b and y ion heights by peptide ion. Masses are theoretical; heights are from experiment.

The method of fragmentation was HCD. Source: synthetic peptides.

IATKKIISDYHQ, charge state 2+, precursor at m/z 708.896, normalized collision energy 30
147.076 : 93 "y1", 185.128 : 35 "b2", 284.135 : 89 "y2", 286.176 : 22 "b3",
447.199 : 82 "y3", 542.366 : 39 "b5", 562.226 : 8 "y4", 566.311 : 12 "y9^2",
616.835 : 44 "y10^2", 635.861 : 100 "b11^2", 649.258 : 43 "y5", 652.354 : 35 "y11^2",
655.450 : 35 "b6", 762.342 : 61 "y6", 768.534 : 30 "b7", 875.426 : 79 "y7",
970.593 : 48 "b9", 1003.521 : 63 "y8", 1131.616 : 16 "y9", 1133.656 : 37 "b10",
1270.715 : 11 "b11"

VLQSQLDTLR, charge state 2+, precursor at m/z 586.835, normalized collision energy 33
175.119 : 12 "y1", 213.160 : 27 "b2", 288.203 : 5 "y2", 341.218 : 10 "b3",
373.214 : 1 "y6^2", 389.251 : 25 "y3", 416.730 : 1 "y7^2", 428.250 : 2 "b4",
480.759 : 4 "y8^2", 504.278 : 28 "y4", 537.301 : 3 "y9^2", 556.309 : 1 "b5",
617.362 : 31 "y5", 745.420 : 23 "y6", 832.452 : 100 "y7", 960.511 : 62 "y8",
1073.595 : 6 "y9"

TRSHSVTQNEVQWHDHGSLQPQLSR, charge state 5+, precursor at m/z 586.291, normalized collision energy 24
175.119 : 1 "y1", 241.627 : 1 "b4^2", 262.151 : 4 "y2", 285.143 : 5 "b5^2",
300.677 : 47 "y5^2", 334.677 : 5 "b6^2", 375.235 : 13 "y3", 380.851 : 2 "b10^3",
385.201 : 2 "b7^2", 449.230 : 3 "b8^2", 482.247 : 2 "b4", 503.294 : 6 "y4",
506.252 : 4 "b9^2", 564.273 : 1 "b14^3", 569.279 : 3 "b5", 570.773 : 12 "b10^2",
600.346 : 100 "y5", 620.307 : 5 "b11^2", 648.302 : 2 "b16^3", 667.309 : 4 "b17^3",
668.347 : 2 "b6", 684.337 : 4 "b12^2", 687.847 : 1 "y12^2", 696.319 : 20 "b18^3",
734.014 : 19 "b19^3", 754.033 : 3 "y19^3", 776.700 : 21 "b20^3", 777.376 : 19 "b13^2",
780.887 : 2 "y13^2", 844.916 : 1 "y14^2", 1100.518 : 2 "b19^2"

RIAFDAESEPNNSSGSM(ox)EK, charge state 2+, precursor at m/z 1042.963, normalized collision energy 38
147.113 : 12 "y1", 276.155 : 14 "y2", 341.230 : 2 "b3", 423.191 : 9 "y3",
488.298 : 8 "b4", 510.223 : 3 "y4", 567.244 : 8 "y5", 603.325 : 76 "b5",
654.276 : 7 "y6", 674.362 : 10 "b6", 716.329 : 7 "b13^2", 741.308 : 3 "y7",
803.405 : 30 "b7", 890.437 : 14 "b8", 1019.479 : 100 "b9", 1066.447 : 9 "y10",
1230.575 : 19 "b11", 1344.618 : 11 "b12", 1431.650 : 4 "b13", 1575.703 : 3 "b15"

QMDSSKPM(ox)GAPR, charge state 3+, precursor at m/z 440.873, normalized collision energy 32
175.119 : 7 "y1", 260.106 : 3 "b2", 272.172 : 14 "y2", 274.136 : 1 "y5^2",
322.663 : 79 "y6^2", 343.209 : 4 "y3", 375.133 : 1 "b3", 386.710 : 25 "y7^2",
400.230 : 41 "y4", 430.226 : 25 "y8^2", 473.742 : 44 "y9^2", 531.256 : 62 "y10^2",
547.266 : 15 "y5", 596.776 : 6 "y11^2", 644.318 : 100 "y6", 772.413 : 3 "y7",
859.445 : 2 "y8"